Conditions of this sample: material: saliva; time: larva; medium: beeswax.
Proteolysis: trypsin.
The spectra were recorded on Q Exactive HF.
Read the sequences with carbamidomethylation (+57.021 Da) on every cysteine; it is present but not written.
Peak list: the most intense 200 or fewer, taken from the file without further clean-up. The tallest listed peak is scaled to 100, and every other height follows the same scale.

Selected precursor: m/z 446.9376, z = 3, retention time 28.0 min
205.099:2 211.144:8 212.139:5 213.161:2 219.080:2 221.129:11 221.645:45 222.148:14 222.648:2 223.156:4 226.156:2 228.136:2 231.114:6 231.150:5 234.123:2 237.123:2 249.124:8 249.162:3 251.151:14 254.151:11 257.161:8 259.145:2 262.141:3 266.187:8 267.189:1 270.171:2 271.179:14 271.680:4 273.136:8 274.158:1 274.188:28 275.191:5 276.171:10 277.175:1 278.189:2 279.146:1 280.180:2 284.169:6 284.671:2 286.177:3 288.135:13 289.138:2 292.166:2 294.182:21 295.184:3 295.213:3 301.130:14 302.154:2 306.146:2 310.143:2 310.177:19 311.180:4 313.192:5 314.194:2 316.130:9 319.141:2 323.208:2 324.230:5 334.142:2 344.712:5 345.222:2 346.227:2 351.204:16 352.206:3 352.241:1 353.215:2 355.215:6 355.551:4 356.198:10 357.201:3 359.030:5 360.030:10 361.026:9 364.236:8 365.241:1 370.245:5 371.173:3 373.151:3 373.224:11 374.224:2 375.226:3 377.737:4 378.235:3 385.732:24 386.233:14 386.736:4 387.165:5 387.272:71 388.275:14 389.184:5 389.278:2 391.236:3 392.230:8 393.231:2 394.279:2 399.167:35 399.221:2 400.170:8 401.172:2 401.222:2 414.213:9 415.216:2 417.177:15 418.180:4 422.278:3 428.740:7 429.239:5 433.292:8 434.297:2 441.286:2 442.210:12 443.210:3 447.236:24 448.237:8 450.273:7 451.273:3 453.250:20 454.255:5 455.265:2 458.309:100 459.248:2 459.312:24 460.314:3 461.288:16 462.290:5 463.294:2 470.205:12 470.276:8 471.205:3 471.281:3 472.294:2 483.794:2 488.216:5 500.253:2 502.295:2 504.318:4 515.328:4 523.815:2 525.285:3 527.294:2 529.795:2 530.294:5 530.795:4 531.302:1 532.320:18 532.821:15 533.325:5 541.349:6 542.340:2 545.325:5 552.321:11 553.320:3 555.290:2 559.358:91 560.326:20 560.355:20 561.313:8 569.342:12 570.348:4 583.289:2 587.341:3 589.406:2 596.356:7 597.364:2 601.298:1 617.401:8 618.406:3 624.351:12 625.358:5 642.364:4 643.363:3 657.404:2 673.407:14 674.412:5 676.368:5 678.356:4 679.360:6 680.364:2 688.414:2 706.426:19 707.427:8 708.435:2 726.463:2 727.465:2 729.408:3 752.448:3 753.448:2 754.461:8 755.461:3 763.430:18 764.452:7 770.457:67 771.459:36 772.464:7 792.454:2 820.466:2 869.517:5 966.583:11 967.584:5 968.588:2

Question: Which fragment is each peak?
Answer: 310.18 y2 +YK, 560.33 y4 +LH, 673.41 y5 +I, 770.46 y6 +P, 385.73 y6^2, 869.52 y7 +V, 966.58 y8 +P, 483.79 y8^2, 532.32 y9^2 +P, 276.17 b2 +FK, 373.22 b3 +P, 470.28 b4 +P, 569.34 b5 +V, 292.17 y2-H2O, 259.15 b2-NH3, 355.22 b3-H2O, 356.20 b3-NH3, 453.25 b4-NH3, 552.32 b5-NH3, 541.35 a5, 294.18 int. PPV, 323.21 int. KPP, 324.23 int. PIL, 364.24 int. ILH, 391.24 int. PPVP, 414.21 int. LHY, 422.28 int. KPPV, 461.29 int. PILH, 504.32 int. PPVPI, 617.40 int. PPVPIL, 624.35 int. PILHY, 277.18 b2+i, 295.18 int. PPV+i, 311.18 y2+i, 357.20 b3-NH3+i, 365.24 int. ILH+i, 374.22 b3+i, 386.23 y6^2+i, 386.74 y6^2+2i, 415.22 int. LHY+i, 454.26 b4-NH3+i, 462.29 int. PILH+i, 463.29 int. PILH+2i, 471.28 b4+i, 532.82 y9^2+i, 533.33 y9^2+2i, 553.32 b5-NH3+i, 570.35 b5+i, 618.41 int. PPVPIL+i, 625.36 int. PILHY+i, 674.41 y5+i, 771.46 y6+i, 772.46 y6+2i, 967.58 y8+i, 968.59 y8+2i

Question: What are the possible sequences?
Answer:
- FKPPVPILHYK (0.99)

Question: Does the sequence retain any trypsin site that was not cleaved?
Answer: No missed sites.

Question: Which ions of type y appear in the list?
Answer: y2, y4, y5, y6, y7, y8 and y9.

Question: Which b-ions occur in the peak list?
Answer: b2, b3, b4 and b5.

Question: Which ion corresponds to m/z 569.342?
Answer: That peak, m/z 569.342, is b5: the first 5 residues (FKPPV), charge 1+.